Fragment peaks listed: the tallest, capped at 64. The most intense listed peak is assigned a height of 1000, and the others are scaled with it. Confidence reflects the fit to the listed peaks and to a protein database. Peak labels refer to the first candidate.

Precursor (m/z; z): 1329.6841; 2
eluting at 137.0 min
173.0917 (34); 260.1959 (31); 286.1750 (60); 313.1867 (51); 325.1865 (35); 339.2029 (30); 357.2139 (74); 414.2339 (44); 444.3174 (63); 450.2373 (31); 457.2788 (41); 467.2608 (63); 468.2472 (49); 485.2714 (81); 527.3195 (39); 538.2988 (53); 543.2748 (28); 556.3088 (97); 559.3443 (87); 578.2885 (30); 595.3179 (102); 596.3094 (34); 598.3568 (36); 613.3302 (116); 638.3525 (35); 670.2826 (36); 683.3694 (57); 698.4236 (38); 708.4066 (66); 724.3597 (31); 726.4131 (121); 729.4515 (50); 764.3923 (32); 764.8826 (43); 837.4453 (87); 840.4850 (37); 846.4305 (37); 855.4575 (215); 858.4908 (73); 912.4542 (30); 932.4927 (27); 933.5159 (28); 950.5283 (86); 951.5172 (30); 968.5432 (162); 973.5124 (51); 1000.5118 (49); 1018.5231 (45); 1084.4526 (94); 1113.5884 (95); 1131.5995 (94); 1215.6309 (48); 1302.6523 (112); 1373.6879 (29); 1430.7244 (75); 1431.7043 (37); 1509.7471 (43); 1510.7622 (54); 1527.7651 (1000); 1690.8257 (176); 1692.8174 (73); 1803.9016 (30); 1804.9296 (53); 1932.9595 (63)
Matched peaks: {"b2": 173.0917, "y2": 260.1959, "b3": 286.1750, "LAQ internal": 313.1867, "b4-18": 339.2029, "b4": 357.2139, "y4": 444.3174, "a5": 457.2788, "b5-18": 467.2608, "b5-17": 468.2472, "b5": 485.2714, "b6-18": 538.2988, "b6": 556.3088, "y5": 559.3443, "b7-18": 595.3179, "b7-17": 596.3094, "b7": 613.3302, "a8": 698.4236, "b8-18": 708.4066, "b8": 726.4131, "y7": 729.4515, "y16^2+": 764.3923, "b9-18": 837.4453, "y8-18": 840.4850, "b9": 855.4575, "y8": 858.4908, "b10-18": 950.5283, "b10-17": 951.5172, "b10": 968.5432, "y9": 973.5124, "b11-18": 1113.5884, "b11": 1131.5995, "y12": 1215.6309, "y13": 1302.6523, "y14": 1373.6879, "y15": 1430.7244, "y16-18": 1509.7471, "y16-18 isotope": 1510.7622, "y16": 1527.7651, "y17": 1690.8257, "y18": 1803.9016, "y19": 1932.9595}
Proposed peptide: TALAQAGIELYPGASGNADEAVDALLK [secure]
Modified residues: none; Formula: C116H188N30O41; Monoisotopic mass: 2657.3548 Da; Precursor error: -0.4 ppm; Matched intensity: 81%; Bonds covered: 20 of 26; Source protein: Dinitrogenase iron-molybdenum cofactor biosynthesis protein (ABID13_003980, A0AA41FDY8); Protein positions: 71-97; Species: Enterocloster citroniae; Measured neutral mass: 2657.354 Da

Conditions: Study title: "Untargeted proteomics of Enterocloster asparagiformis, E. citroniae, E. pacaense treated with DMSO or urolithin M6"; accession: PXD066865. Recorded for this sample: material: cell lysate; treatment: vehicle (DMSO); time: 4 h. Proteolysis: trypsin. Data acquired on Orbitrap Fusion.